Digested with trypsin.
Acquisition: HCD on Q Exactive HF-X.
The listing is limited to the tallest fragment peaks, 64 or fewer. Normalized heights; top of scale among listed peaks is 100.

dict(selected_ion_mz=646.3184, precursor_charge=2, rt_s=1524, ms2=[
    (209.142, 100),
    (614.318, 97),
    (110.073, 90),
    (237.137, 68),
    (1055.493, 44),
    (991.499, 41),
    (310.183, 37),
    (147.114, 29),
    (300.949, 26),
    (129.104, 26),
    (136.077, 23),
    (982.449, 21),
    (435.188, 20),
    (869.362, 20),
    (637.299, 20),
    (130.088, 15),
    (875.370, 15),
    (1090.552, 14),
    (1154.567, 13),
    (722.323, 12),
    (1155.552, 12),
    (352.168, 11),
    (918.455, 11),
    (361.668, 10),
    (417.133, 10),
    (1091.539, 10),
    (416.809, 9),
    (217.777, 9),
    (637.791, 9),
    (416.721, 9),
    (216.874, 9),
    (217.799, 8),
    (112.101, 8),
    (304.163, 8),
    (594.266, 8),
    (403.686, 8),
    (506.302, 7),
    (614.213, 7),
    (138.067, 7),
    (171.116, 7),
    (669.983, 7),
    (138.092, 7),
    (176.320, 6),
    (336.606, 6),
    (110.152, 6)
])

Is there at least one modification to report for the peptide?
Yes, modified as follows: oxidation on M7.

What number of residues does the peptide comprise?
10 amino acid residues.

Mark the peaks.
a2	209.142
parent-CH4SO++	614.318
imm(H)	110.073
b2	237.137
y8	1055.493
y8-CH4SO	991.499
y2	310.183
y1	147.114
y1-H2O	129.104
imm(Y)	136.077
b8	982.449
b7++	435.188
b7	869.362
parent-H2O++	637.299
y1-NH3	130.088
y9	1154.567
b6	722.323
b3	352.168
b8-CH4SO	918.455
b6++	361.668
parent-NH3++	637.791
b5	594.266
y4-CH4SO	506.302

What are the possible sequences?
HVDNQQM[Oxidation]IYK
Conf.: near certain
Also possible: none